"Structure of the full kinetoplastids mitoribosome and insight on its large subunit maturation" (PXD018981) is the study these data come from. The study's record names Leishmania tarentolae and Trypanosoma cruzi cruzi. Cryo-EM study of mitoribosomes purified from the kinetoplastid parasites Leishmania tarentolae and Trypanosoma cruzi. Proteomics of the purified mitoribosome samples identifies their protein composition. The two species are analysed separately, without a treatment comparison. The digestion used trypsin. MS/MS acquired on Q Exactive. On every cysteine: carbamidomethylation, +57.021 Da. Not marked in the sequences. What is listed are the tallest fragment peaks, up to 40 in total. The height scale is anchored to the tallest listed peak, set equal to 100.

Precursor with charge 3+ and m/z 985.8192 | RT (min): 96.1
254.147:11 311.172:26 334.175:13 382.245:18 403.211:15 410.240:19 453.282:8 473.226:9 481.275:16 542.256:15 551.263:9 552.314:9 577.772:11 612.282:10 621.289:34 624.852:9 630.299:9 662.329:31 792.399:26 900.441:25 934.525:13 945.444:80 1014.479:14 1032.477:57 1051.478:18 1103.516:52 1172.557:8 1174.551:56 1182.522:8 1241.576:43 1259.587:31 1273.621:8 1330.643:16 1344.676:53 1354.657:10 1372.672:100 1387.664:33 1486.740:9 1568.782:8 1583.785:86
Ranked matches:
1. RPTLSETDGGSASIPVGGVAASPADTSAPMR | confident
Modified residues: none
Formula: C122H203N37O46S
Mass error: -1.6 ppm
Explained intensity: 90%
Backbone bonds with an ion: 16 of 30
Neutral mass: 2954.436 Da
Peak annotations:
254.147 11 unknown
311.172 26 internal-PVGG
334.175 13 b6-NH3++
382.245 18 unknown
403.211 15 y3+
410.240 19 internal-PVGGV
453.282 8 unknown
473.226 9 y9++
481.275 16 internal-PVGGVA
542.256 15 b11-H2O++
551.263 9 b11++
552.314 9 unknown
577.772 11 b12-H2O++
612.282 10 unknown
621.289 34 b13-H2O++
624.852 9 unknown
630.299 9 b13++
662.329 31 y6+
792.399 26 y17++
900.441 25 b8+
934.525 13 unknown
945.444 80 y9+
1014.479 14 b10+
1032.477 57 y10+
1051.478 18 unknown
1103.516 52 y11+
1172.557 8 b12+
1174.551 56 y12+
1182.522 8 unknown
1241.576 43 b13-H2O+
1259.587 31 b13+
1273.621 8 y13+
1330.643 16 y14+
1344.676 53 a14+
1354.657 10 b14-H2O+
1372.672 100 b14+
1387.664 33 y15+
1486.740 9 y16+
1568.782 8 b16+
1583.785 86 y17+